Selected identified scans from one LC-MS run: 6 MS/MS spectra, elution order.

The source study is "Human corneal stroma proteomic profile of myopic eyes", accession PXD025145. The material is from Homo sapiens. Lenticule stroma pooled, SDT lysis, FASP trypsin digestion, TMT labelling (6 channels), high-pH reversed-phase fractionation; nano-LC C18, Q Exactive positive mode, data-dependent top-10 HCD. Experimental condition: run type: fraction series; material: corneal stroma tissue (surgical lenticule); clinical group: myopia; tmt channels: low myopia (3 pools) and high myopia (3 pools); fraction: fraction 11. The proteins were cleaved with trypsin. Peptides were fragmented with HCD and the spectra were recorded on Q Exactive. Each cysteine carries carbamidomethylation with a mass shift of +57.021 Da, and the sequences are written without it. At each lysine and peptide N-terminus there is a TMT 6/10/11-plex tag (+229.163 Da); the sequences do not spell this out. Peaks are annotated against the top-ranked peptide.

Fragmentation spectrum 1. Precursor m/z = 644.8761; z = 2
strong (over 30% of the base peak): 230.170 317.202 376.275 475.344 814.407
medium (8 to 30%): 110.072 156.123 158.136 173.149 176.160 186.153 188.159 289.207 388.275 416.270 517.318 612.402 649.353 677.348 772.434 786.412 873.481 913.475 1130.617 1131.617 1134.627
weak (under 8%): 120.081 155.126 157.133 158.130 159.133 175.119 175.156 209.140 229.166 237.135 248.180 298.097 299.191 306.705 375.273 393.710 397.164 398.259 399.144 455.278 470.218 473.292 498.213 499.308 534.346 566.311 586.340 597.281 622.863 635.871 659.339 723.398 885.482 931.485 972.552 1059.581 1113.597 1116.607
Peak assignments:
  110.072 H immonium
  209.140 internal HV-CO
  230.170 cleaved tag
  237.135 internal HV
  289.207 a1
  298.097 internal CH
  317.202 b1
  376.275 y1
  388.275 a2
  397.164 internal CHV
  398.259 b2-H2O
  399.144 internal TCH
  416.270 b2
  475.344 y2
  498.213 internal VTCH
  499.308 b3-H2O
  517.318 b3
  612.402 y3
  635.871 parent-H2O^2
  649.353 a4
  659.339 b4-H2O
  677.348 b4
  772.434 y4
  786.412 a5
  814.407 b5
  873.481 y5
  885.482 a6
  913.475 b6
  972.552 y6
Peptide call: SVTCHVK
Confidence: very strong, 99%
Theoretical neutral mass: 1287.7375 Da | Precursor neutral mass: 1287.738 Da

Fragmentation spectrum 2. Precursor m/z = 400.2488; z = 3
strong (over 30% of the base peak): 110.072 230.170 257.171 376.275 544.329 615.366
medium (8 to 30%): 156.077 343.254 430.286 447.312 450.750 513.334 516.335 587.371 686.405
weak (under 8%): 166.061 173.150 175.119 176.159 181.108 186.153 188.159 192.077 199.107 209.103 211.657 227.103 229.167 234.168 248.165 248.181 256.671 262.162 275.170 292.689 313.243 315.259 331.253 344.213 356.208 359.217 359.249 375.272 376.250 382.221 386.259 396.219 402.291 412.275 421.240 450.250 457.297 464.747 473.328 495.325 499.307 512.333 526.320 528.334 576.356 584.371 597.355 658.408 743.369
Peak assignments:
  110.072 H immonium
  181.108 internal AH-CO
  209.103 internal AH
  230.170 cleaved tag
  257.171 y2^2
  292.689 y3^2
  315.259 a1
  343.254 b1
  359.249 y1-NH3
  376.275 y1
  402.291 a2
  412.275 b2-H2O
  430.286 b2
  495.325 y2-H2O
  513.334 y2
  516.335 a3
  526.320 b3-H2O
  544.329 b3
  584.371 y3
  587.371 a4
  597.355 b4-H2O
  615.366 b4
  658.408 a5
  686.405 b5
Peptide call: LSNAAHK
Confidence: strong, 95%
Theoretical neutral mass: 1197.7236 Da | Precursor neutral mass: 1197.725 Da

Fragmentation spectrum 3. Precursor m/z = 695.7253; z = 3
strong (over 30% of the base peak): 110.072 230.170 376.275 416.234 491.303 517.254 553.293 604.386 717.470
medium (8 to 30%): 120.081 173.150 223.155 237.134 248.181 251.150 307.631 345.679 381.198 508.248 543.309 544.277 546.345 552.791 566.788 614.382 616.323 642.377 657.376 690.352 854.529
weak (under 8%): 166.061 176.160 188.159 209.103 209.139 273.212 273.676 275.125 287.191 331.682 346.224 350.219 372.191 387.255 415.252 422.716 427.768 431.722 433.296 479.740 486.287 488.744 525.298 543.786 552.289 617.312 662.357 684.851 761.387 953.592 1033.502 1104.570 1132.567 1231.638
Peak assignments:
  110.072 H immonium
  209.103 internal HA
  209.139 internal VH-CO
  223.155 internal HL-CO
  230.170 cleaved tag
  237.134 internal VH
  251.150 internal HL
  273.212 a1
  275.125 internal HH
  345.679 b4^2
  350.219 internal VHL
  372.191 b5-H2O^2
  376.275 y1
  381.198 b5^2
  416.234 b2
  422.716 b6-H2O^2
  427.768 y5^2
  431.722 b6^2
  479.740 b7-H2O^2
  488.744 b7^2
  491.303 y2
  508.248 b8-H2O^2
  517.254 b8^2
  525.298 a3
  546.345 y8-H2O^2
  553.293 b3
  566.788 b9^2
  604.386 y3
  616.323 b10^2
  662.357 a4
  684.851 b11^2
  690.352 b4
  717.470 y4
  761.387 b5
  854.529 y5
  953.592 y6
  1033.502 b8
  1104.570 a9
  1132.567 b9
  1231.638 b10
Peptide call: ADHHATNGVVHLIDK
Confidence: very strong, 99%
Theoretical neutral mass: 2084.1533 Da | Precursor neutral mass: 2084.154 Da

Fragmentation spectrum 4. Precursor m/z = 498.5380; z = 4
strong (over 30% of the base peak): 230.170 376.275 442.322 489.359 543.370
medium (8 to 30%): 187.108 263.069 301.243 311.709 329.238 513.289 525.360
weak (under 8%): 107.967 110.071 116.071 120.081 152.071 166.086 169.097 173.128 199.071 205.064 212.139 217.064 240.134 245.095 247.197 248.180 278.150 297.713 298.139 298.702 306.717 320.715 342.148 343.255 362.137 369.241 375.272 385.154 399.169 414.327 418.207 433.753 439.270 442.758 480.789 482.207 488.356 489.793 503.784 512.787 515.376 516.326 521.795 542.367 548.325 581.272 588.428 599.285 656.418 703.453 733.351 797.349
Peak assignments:
  205.064 internal M(ox)G
  230.170 cleaved tag
  245.095 internal PM(ox)
  263.069 internal M(ox)D
  301.243 a1
  329.238 b1
  342.148 internal PPM(ox)
  362.137 internal VM(ox)D
  376.275 y1
  399.169 internal PPM(ox)G
  414.327 a2
  442.322 b2
  489.359 y2
  515.376 a3
  525.360 b3-H2O
  543.370 b3
  588.428 y3
  599.285 internal PPM(ox)GTV
  703.453 y4
Peptide call: VLTPPM(ox)GTVM(ox)DVLK
Confidence: very strong, 99%
Theoretical neutral mass: 1990.1249 Da | Precursor neutral mass: 1990.123 Da

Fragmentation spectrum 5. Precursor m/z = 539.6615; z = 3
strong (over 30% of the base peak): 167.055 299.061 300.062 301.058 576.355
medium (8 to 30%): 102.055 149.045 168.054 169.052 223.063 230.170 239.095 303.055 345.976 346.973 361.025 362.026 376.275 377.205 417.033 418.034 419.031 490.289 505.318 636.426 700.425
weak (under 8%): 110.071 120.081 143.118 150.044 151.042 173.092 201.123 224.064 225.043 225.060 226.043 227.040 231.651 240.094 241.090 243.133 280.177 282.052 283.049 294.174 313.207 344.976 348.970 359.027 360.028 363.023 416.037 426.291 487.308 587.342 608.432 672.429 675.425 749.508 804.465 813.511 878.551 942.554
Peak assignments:
  102.055 E immonium
  230.170 cleaved tag
  376.275 y1
  377.205 b1
  426.291 b2-CH4SO
  487.308 y2-H2O
  490.289 b2
  505.318 y2
  576.355 y3
  587.342 b3
  636.426 b4-CH4SO
  672.429 a4
  675.425 y4
  700.425 b4
  749.508 b5-CH4SO
  804.465 y5
  813.511 b5
  878.551 b6-CH4SO
  942.554 b6
Peptide call: M(ox)LPLLEVAEK
Confidence: very strong, 99%
Theoretical neutral mass: 1615.9625 Da | Precursor neutral mass: 1615.963 Da

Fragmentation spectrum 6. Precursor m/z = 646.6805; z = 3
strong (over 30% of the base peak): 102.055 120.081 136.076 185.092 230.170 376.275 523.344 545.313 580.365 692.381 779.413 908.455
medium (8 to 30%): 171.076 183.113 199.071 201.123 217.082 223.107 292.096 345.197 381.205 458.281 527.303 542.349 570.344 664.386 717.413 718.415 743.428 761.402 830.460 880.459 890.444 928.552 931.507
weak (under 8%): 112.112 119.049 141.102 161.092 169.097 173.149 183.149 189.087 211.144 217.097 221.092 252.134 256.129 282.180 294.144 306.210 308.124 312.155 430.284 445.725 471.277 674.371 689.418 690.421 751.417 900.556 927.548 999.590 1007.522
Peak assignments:
  102.055 E immonium
  120.081 F immonium
  136.076 Y immonium
  161.092 internal TS-CO
  171.076 internal TS-H2O
  183.113 internal LS-H2O
  189.087 internal TS
  199.071 internal SE-H2O
  201.123 internal LS
  217.082 internal SE
  221.092 internal YG
  230.170 cleaved tag
  308.124 internal SYG
  345.197 b1
  376.275 y1
  430.284 a2
  458.281 b2
  523.344 y2
  527.303 b3-H2O
  545.313 b3
  580.365 y3
  664.386 a4
  674.371 b4-H2O
  692.381 b4
  743.428 y4
  751.417 a5
  761.402 b5-H2O
  779.413 b5
  830.460 y5
  880.459 a6
  890.444 b6-H2O
  908.455 b6
  931.507 y6
  1007.522 b7
Peptide call: DLSFSEVTSYGFK
Confidence: very strong, 99%
Theoretical neutral mass: 1937.0188 Da | Precursor neutral mass: 1937.020 Da